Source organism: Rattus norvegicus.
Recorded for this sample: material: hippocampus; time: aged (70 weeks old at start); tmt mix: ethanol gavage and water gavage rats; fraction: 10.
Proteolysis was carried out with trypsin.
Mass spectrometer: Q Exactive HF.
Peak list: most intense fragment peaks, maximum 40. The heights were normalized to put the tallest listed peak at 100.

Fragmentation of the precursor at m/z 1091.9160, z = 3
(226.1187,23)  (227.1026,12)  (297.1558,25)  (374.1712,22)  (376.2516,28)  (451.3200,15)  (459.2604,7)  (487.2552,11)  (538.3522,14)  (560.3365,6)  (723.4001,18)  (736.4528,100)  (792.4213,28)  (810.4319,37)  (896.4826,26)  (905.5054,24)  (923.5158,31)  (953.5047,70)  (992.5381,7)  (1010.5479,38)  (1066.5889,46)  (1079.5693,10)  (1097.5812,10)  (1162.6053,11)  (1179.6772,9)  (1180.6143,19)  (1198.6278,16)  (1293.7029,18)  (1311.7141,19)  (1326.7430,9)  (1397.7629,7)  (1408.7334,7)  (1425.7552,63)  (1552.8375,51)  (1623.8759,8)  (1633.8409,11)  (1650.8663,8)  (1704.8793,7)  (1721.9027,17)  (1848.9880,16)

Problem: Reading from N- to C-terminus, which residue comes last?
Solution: Lysine, i.e. K.

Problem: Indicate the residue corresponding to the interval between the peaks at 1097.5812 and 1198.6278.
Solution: The residue matching the gap of 101.0466 is threonine (T), residue mass 101.0477.

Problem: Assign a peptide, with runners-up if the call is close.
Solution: [TMTpro]-APSYSISSTLNPQAPEFILGC[Carbamidomethyl]PTSK[TMTpro] - high

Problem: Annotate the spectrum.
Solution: 226.1187 is internal PQ | 227.1026 is internal PE | 297.1558 is internal PQA | 374.1712 is internal PEF | 376.2516 is b1 | 451.3200 is y1 | 487.2552 is internal PEFI | 538.3522 is y2 | 560.3365 is b3 | 723.4001 is b4 | 736.4528 is y4 | 792.4213 is b5-H2O | 810.4319 is b5 | 896.4826 is y5 | 905.5054 is b6-H2O | 923.5158 is b6 | 953.5047 is y6 | 992.5381 is b7-H2O | 1010.5479 is b7 | 1066.5889 is y7 | 1079.5693 is b8-H2O | 1097.5812 is b8 | 1179.6772 is y8 | 1180.6143 is b9-H2O | 1198.6278 is b9 | 1293.7029 is b10-H2O | 1311.7141 is b10 | 1326.7430 is y9 | 1397.7629 is a11 | 1408.7334 is b11-NH3 | 1425.7552 is b11 | 1552.8375 is y11 | 1623.8759 is y12 | 1633.8409 is b13-NH3 | 1650.8663 is b13 | 1704.8793 is b14-NH3 | 1721.9027 is b14 | 1848.9880 is y14

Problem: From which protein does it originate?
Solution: Ubiquitin carboxyl-terminal hydrolase 10 (Usp10, Q3KR59), residues 73 to 97.

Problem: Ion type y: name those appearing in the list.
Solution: y1, y2, y4, y5, y6, y7, y8, y9, y11, y12 and y14.